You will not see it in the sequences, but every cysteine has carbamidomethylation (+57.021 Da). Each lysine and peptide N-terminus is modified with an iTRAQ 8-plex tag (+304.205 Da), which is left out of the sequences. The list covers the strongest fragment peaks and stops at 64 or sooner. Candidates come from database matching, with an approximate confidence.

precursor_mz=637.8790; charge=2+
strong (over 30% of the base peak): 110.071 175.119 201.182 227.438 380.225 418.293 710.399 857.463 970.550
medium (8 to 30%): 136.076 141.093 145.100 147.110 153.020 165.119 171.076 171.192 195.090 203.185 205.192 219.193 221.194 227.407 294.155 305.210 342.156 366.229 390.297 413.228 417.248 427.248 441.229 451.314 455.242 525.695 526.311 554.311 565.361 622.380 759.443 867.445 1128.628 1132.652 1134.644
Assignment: LFGHVLER (confident, 98%)
Calculated mass: 1273.7450 Da
Error: -1.2 ppm
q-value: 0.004
Organism: Capra hircus
Residues the ladder does not order: L6-E7
Peak annotations: 110.071 imm H, 175.119 y1, 857.463 y7, 710.399 y6, 380.225 b4^2, 418.293 b1, 342.156 internal-FGH, 305.210 cleaved tag, 622.380 b3, 759.443 b4, 294.155 internal-GHV, 417.248 y3, 390.297 a1, 565.361 b2

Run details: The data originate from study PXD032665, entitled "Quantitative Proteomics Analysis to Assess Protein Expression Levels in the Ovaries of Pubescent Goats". The specimen is from Capra hircus. Sample conditions: strain: Anhui white goat; material: ovary; itraq mix: prepubertal and pubertal ovaries. Peptides were generated by digestion with trypsin. Instrument: Q Exactive HF.